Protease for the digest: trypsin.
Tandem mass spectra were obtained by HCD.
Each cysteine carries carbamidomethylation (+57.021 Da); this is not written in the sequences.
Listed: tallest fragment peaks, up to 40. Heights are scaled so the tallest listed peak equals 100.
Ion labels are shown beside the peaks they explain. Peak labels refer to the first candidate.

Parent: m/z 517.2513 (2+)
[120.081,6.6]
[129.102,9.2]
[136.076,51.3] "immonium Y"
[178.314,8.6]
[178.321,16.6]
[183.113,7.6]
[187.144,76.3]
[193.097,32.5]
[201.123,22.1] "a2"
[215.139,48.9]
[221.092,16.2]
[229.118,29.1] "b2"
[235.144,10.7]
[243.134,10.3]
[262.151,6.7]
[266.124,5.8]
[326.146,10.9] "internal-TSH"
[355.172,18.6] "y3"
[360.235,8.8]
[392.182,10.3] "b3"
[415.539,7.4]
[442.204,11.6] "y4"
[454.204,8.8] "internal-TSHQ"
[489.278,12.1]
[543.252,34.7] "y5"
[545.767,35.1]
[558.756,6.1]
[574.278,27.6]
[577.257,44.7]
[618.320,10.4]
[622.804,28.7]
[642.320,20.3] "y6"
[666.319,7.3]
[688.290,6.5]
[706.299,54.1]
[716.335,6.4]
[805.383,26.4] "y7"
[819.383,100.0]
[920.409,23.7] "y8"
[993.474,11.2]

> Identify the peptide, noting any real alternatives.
{"IDYVTSHQA": "99%"}

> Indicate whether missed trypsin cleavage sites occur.
Missed cleavages: none.